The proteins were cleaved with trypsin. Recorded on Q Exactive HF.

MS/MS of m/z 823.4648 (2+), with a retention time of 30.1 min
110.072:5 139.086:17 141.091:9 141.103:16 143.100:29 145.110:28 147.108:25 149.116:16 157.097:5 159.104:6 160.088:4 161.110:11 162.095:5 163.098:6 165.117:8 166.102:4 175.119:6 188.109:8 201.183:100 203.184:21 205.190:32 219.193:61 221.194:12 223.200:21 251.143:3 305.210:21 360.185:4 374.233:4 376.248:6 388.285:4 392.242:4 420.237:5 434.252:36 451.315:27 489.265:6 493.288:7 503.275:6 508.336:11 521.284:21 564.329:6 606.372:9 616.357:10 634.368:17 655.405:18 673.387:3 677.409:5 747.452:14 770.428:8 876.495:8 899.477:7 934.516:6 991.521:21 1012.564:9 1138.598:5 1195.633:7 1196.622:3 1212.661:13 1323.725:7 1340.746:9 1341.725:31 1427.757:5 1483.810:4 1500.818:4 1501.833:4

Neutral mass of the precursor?
It comes to 1644.915 Da, via (m/z − 1.00728) × 2.

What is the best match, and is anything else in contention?
#1 (itraq8)-ESILEDFGK(itraq8) (confidence 99%)

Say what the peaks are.
305.210 = tag ion, 434.252 = b1, 451.315 = y1, 493.288 = a2, 503.275 = b2-18, 508.336 = y2, 521.284 = b2, 606.372 = a3, 616.357 = b3-18, 634.368 = b3, 655.405 = y3, 747.452 = b4, 770.428 = y4, 876.495 = b5, 899.477 = y5, 991.521 = b6, 1012.564 = y6, 1138.598 = b7, 1212.661 = y8